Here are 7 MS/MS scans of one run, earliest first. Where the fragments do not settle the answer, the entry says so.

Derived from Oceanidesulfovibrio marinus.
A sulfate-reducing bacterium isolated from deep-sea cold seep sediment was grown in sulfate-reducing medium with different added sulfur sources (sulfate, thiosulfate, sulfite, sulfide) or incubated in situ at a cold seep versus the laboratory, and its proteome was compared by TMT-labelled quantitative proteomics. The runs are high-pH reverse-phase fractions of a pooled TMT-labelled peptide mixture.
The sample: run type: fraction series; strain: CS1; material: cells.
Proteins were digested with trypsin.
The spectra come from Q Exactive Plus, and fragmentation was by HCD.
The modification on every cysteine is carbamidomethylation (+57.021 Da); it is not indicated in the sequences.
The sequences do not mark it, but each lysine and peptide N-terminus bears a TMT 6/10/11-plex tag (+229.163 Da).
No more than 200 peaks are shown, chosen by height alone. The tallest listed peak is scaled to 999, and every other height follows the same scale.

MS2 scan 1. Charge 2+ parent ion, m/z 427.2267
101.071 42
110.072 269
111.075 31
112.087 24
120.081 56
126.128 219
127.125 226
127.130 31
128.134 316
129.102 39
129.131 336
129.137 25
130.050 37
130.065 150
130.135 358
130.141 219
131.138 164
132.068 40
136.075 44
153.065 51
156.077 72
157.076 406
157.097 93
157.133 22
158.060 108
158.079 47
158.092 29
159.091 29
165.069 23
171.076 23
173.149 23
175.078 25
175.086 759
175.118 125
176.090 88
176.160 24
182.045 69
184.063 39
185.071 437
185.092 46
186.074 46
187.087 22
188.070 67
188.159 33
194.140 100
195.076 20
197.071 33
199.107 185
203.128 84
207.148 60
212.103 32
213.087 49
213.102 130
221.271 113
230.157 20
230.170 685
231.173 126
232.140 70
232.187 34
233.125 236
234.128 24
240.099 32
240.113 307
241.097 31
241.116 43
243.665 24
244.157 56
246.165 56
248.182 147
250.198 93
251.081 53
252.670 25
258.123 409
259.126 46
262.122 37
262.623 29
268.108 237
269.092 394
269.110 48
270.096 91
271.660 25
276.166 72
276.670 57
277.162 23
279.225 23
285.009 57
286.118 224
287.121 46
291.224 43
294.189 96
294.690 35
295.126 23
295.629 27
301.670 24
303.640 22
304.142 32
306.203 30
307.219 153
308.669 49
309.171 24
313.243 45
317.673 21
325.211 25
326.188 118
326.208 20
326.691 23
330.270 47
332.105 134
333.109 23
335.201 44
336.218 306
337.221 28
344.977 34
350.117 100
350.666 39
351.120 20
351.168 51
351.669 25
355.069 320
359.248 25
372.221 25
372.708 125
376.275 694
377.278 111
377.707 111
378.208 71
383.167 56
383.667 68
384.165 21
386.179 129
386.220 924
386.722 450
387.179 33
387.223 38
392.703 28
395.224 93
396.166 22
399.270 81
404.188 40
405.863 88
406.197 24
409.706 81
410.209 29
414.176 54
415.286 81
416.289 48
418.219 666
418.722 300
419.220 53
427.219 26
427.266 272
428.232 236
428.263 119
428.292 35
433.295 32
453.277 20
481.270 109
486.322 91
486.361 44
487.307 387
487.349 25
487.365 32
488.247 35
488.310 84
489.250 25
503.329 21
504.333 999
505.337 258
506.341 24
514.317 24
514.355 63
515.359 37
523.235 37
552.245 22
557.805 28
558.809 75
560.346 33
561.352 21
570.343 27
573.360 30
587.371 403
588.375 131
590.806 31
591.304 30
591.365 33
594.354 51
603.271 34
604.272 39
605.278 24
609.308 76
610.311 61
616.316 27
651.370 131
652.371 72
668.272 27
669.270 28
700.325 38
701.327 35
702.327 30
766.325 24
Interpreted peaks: nothing assigned
ID: unassigned

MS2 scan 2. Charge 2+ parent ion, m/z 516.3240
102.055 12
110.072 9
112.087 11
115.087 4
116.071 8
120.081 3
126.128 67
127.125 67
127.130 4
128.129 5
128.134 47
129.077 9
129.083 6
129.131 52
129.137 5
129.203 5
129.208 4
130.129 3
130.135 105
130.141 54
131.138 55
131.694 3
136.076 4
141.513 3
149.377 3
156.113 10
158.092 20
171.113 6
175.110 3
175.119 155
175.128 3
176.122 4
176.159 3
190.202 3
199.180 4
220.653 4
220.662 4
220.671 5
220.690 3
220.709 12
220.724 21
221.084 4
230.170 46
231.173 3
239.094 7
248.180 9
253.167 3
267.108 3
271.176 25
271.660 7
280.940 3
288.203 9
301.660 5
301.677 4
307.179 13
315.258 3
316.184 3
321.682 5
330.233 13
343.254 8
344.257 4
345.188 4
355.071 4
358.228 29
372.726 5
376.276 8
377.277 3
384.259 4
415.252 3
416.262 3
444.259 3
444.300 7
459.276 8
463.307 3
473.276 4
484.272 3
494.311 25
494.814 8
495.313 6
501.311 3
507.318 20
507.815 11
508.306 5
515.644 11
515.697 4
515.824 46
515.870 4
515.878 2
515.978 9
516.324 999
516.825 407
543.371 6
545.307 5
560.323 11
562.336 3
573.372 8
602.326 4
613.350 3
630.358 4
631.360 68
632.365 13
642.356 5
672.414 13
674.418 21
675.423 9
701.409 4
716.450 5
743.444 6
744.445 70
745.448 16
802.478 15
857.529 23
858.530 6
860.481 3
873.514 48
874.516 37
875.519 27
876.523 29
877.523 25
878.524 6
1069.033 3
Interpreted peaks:
- 516.324: precursor++
- 516.825: precursor++ isotope
- 175.119: y1+
- 130.135: reporter
- 744.445: b5+
- 631.360: b4+
- 126.128: reporter
- 127.125: reporter
- 131.138: reporter
- 130.141: reporter
- 129.131: reporter
- 128.134: reporter
- 230.170: intact tag
- 358.228: b1+
- 271.176: y2-NH3+
- 857.529: b6+
- 674.418: y6+
- 158.092: y1-NH3+
- 507.318: precursor-H2O++
- 745.448: b5+ isotope
- 330.233: a1+
- 632.365: b4+ isotope
- 507.815: precursor-H2O++ isotope
- 112.087: imm R-NH3
- 560.323: b3+
- 288.203: y2+
- 675.423: y6+ isotope
- 459.276: b2+
- 573.372: y5+
- 858.530: b6+ isotope
- 129.137: reporter
- 128.129: reporter
- 716.450: a5+
- 384.259: y3-NH3+
- 127.130: reporter
- 176.122: y1+ isotope
- 613.350: b4-H2O+
- 231.173: intact tag isotope
- 130.129: reporter
ID: QTTALLR
Match probability: 85%

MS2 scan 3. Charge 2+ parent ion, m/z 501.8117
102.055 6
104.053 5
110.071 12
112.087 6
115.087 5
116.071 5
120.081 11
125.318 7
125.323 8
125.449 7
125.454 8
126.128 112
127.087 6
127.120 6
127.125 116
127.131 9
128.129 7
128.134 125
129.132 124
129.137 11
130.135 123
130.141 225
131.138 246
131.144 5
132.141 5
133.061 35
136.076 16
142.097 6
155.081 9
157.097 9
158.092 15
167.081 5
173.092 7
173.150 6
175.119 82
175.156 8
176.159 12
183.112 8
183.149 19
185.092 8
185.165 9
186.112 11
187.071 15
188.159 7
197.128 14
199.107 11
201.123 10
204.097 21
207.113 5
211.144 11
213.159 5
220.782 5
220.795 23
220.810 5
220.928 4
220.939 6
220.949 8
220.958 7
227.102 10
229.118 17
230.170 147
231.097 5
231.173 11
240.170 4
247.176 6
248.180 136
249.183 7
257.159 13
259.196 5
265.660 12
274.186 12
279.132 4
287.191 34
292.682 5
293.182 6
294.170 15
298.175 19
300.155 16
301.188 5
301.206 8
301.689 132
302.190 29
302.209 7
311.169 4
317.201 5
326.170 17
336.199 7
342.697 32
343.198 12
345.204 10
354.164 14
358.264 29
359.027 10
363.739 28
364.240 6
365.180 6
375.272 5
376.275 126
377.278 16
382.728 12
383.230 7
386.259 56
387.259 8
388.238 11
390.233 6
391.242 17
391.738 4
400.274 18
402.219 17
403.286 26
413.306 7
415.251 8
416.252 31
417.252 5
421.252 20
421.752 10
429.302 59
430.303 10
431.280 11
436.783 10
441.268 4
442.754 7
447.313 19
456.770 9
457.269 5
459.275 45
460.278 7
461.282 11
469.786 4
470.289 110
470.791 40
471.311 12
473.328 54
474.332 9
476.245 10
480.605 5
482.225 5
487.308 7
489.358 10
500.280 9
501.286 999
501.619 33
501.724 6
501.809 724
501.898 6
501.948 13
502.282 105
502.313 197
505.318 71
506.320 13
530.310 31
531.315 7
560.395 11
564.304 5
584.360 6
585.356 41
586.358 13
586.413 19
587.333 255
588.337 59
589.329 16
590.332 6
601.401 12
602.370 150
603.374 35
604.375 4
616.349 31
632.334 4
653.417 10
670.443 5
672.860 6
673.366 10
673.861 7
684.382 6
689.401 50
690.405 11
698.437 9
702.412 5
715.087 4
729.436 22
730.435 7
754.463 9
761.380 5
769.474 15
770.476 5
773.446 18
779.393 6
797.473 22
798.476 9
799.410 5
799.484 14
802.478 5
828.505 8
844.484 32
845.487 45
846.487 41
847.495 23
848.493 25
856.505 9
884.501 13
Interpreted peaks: nothing assigned
ID: unknown

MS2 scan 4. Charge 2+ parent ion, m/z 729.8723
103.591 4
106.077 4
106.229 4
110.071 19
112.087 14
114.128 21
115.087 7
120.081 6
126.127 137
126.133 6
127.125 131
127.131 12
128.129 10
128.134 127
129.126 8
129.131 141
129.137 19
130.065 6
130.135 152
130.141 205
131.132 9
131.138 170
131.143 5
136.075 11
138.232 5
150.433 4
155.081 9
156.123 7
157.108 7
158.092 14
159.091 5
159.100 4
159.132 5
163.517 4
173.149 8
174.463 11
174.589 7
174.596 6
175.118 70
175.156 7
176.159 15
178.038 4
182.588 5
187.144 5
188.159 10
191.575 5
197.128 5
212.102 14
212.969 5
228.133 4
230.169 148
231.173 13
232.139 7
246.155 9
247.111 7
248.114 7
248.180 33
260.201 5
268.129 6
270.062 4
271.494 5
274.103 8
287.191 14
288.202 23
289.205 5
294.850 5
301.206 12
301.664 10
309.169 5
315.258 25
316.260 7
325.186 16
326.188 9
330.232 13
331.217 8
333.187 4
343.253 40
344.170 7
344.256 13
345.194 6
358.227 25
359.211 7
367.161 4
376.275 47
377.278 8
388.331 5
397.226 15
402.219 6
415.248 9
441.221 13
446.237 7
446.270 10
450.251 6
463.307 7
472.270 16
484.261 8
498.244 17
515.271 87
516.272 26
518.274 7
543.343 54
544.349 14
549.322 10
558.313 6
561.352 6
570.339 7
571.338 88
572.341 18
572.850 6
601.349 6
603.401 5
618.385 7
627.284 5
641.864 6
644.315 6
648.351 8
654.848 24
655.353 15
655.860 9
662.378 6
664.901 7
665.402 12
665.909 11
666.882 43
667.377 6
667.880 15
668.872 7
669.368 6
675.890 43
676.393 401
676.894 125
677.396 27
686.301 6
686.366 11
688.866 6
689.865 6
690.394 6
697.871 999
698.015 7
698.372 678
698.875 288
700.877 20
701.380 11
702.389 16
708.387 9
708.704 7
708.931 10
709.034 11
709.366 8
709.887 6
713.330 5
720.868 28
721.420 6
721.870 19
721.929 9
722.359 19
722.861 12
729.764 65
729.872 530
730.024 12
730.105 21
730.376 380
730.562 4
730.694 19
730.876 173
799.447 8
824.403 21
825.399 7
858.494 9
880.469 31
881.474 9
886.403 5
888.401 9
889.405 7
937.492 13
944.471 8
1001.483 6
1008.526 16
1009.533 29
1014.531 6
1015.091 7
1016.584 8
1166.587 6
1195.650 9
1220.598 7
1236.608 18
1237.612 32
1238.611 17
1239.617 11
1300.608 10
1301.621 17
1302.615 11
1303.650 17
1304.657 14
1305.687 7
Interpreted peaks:
- 697.871: precursor-CH4SO++
- 698.372: precursor-CH4SO++ isotope
- 729.872: precursor++
- 730.376: precursor++ isotope
- 698.875: precursor-CH4SO++ 2nd isotope
- 130.141: reporter
- 730.876: precursor++ 2nd isotope
- 131.138: reporter
- 130.135: reporter
- 230.169: intact tag
- 129.131: reporter
- 126.127: reporter
- 127.125: reporter
- 128.134: reporter
- 571.338: b5+
- 515.271: y4+
- 175.118: y1+
- 543.343: a5+
- 880.469: b8-CH4SO+
- 720.868: precursor-H2O++
- 516.272: y4+ isotope
- 358.227: b2+
- 824.403: y7-CH4SO+
- 129.137: reporter
- 572.341: b5+ isotope
- 498.244: y4-NH3+
- 472.270: b4+
- 544.349: a5+ isotope
- 112.087: imm R-NH3
- 287.191: b1+
- 158.092: y1-NH3+
- 231.173: intact tag isotope
- 330.232: a2+
- 441.221: y3-NH3+
- 937.492: b9-CH4SO+
- 127.131: reporter
- 128.129: reporter
- 415.248: b3+
- 881.474: b8-CH4SO+ isotope
- 888.401: y7+
- 131.132: reporter
- 129.126: reporter
- 944.471: b8+
- 889.405: y7+ isotope
- 344.170: y2-NH3+
- 825.399: y7-CH4SO+ isotope
- 157.108: y1-H2O+
- 644.315: y5+
- 126.133: reporter
- 1001.483: b9+
- 131.143: reporter
- 627.284: y5-NH3+
- 159.091: imm W
ID: GAGGVPM[+15.9949]EGPWR
Match probability: 90%

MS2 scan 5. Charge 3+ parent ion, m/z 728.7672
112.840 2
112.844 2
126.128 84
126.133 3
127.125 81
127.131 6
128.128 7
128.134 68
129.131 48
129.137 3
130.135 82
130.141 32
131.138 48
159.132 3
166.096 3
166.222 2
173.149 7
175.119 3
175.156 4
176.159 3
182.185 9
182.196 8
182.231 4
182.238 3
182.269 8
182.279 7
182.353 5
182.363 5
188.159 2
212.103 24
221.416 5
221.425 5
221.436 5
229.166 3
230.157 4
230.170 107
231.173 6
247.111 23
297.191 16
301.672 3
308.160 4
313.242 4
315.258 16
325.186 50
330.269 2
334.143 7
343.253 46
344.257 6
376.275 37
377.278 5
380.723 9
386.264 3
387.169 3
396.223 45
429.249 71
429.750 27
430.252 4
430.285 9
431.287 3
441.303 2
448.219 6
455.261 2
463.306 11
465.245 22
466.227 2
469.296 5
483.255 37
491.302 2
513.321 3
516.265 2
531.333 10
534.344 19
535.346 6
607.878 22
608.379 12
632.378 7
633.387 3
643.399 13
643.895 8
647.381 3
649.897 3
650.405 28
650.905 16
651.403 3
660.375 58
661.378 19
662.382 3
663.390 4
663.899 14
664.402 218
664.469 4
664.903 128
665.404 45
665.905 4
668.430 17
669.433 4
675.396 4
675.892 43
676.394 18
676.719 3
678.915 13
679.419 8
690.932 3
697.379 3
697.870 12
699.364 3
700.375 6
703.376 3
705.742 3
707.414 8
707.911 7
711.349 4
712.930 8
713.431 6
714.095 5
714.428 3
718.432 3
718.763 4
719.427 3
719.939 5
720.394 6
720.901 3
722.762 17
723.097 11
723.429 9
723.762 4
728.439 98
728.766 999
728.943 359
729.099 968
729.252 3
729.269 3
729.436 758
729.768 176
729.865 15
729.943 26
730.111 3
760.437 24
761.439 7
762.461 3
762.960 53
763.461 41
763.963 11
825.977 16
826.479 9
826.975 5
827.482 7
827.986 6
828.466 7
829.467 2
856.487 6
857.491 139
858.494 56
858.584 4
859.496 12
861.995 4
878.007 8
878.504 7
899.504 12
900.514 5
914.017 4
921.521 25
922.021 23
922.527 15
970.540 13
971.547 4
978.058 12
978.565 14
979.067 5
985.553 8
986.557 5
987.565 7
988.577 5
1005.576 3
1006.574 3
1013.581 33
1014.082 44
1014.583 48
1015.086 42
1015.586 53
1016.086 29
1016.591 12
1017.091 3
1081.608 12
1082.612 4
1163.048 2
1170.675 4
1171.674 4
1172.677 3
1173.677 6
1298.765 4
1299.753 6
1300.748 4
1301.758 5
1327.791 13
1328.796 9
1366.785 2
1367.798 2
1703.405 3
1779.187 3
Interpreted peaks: nothing assigned
ID: unassigned

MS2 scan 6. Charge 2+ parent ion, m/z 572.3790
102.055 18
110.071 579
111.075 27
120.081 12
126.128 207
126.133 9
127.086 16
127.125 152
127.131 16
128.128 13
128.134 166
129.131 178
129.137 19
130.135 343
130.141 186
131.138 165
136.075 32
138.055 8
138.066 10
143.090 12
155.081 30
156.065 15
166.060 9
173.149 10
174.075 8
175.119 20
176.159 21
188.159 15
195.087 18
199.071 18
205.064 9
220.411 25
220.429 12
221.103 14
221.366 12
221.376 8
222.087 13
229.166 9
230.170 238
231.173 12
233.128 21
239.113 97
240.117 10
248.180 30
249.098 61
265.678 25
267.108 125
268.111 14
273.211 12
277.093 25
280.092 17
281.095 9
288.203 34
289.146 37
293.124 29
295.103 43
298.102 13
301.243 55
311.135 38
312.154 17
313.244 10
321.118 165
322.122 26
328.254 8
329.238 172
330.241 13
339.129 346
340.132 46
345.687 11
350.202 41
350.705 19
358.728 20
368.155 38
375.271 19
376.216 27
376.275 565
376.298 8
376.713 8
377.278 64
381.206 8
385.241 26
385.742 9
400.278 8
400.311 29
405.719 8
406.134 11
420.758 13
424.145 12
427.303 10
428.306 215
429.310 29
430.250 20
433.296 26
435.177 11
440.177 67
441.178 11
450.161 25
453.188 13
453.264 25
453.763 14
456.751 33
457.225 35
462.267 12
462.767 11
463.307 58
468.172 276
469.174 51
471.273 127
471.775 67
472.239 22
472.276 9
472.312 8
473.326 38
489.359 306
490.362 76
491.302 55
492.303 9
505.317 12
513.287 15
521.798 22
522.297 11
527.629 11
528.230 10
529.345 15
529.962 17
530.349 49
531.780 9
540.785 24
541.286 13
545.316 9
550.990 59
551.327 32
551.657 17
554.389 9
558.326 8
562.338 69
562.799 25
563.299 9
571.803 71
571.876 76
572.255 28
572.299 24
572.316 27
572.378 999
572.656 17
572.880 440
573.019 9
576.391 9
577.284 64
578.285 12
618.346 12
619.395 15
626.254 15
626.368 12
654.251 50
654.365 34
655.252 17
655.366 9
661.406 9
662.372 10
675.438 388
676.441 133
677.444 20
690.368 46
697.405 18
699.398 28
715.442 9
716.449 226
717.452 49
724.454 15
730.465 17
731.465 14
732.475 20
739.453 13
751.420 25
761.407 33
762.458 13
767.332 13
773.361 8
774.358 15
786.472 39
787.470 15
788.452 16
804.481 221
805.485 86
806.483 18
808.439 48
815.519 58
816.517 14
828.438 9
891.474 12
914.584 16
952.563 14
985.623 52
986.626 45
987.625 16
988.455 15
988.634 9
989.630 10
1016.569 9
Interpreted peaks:
- 572.378: precursor++
- 376.275: y1+
- 572.880: precursor++ isotope
- 130.135: reporter
- 230.170: intact tag
- 716.449: y5+
- 428.306: b2+
- 126.128: reporter
- 130.141: reporter
- 129.131: reporter
- 329.238: b1+
- 128.134: reporter
- 131.138: reporter
- 127.125: reporter
- 377.278: y1+ isotope
- 463.307: y2+
- 815.519: y6+
- 301.243: a1+
- 717.452: y5+ isotope
- 400.311: a2+
- 429.310: b2+ isotope
- 358.728: y5++
- 129.137: reporter
- 127.131: reporter
- 619.395: y4+
- 816.517: y6+ isotope
- 128.128: reporter
- 330.241: b1+ isotope
- 231.173: intact tag isotope
- 126.133: reporter
ID: VVPGVSK
Match probability: 60%
Likely also present: GLM[+15.9949]ALGVEHGEK (3+), giving b2+ 400.278, y2+ 505.317, y3+ 562.338, b4+ 618.346, y4+ 699.398, b6+ 788.452, y5+ 828.438, b8+ 1016.569

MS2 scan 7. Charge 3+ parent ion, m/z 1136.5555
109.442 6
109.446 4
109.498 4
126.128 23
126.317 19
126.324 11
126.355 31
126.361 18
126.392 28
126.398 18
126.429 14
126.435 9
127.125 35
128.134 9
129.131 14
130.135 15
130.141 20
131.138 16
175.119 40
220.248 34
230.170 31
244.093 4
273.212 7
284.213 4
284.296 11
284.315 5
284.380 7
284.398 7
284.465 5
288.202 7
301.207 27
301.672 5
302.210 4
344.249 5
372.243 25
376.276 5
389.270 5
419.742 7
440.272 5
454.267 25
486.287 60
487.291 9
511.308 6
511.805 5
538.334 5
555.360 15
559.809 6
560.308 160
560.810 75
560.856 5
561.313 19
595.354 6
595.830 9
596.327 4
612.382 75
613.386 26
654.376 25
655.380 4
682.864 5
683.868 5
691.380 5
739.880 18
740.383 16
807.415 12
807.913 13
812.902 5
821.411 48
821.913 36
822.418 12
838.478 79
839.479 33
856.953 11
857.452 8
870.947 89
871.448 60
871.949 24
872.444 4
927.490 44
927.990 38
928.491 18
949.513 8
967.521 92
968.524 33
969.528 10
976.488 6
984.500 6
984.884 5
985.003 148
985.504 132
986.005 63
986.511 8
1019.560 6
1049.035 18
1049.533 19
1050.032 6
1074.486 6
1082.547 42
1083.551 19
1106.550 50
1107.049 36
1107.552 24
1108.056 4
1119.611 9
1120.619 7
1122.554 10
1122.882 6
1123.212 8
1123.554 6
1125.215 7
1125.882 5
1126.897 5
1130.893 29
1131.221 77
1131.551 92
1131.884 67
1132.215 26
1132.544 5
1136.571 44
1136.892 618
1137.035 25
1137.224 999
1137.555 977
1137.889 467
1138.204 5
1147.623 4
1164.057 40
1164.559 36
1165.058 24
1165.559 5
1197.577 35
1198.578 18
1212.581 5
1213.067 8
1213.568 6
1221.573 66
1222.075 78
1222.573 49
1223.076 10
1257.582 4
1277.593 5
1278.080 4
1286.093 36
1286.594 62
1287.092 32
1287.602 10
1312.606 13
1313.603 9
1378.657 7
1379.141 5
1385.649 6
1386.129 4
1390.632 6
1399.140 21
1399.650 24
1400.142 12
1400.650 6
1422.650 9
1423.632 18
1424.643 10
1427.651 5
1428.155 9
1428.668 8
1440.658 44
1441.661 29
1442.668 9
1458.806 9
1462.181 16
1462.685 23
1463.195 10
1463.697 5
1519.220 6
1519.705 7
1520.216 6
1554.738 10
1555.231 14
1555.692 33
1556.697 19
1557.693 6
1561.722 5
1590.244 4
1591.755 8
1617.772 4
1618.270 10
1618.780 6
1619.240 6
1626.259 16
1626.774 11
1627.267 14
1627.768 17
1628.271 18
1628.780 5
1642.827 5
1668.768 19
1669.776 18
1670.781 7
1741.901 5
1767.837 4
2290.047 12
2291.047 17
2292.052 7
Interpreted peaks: nothing assigned
ID: no reliable match